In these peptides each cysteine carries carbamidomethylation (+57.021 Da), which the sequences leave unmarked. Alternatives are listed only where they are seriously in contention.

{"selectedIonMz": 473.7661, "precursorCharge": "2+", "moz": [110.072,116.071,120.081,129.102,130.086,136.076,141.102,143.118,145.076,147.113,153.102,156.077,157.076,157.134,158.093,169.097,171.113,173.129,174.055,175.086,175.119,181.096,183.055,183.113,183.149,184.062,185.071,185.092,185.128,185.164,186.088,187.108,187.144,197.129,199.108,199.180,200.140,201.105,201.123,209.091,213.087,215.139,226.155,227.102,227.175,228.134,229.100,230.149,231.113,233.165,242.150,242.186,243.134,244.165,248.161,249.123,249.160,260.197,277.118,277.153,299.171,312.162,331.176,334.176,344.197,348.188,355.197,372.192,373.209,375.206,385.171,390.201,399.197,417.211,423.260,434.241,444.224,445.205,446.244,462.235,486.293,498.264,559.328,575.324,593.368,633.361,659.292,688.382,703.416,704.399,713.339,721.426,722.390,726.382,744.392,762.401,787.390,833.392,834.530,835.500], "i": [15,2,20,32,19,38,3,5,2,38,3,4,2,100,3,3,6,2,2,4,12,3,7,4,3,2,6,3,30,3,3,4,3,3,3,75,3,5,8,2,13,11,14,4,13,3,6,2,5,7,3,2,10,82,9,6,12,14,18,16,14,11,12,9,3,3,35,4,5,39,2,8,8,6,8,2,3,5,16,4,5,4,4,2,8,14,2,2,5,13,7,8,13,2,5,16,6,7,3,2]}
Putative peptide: ALEFIEPK
Conf.: almost certain, 99%
PTMs: none; Calculated mass: 945.5171 Da; Precursor mass error: +0.5 ppm; Bonds covered: 6 of 7; Precursor neutral mass: 945.518 Da
Matched peaks:
ion	m/z
a2	157.134
y2	244.165
y1	147.113
y3-H2O	355.197
y1-H2O	129.102
b2	185.128
imm. F	120.081
y1-NH3	130.086
y6	762.401
y2-H2O	226.155
y5	633.361
internal LEF	390.201
y4	486.293
y6-H2O	744.392
y3	373.209
internal LEF-H2O	372.192

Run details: Species in the dataset: Spodoptera frugiperda and Trichoplusia ni. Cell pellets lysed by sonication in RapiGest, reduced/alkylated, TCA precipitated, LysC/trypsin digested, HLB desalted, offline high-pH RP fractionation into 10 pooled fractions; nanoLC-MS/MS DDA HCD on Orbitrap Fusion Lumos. Cleaved with trypsin. Fragment peaks have been charge-reduced to 1+ wherever their charge could be determined.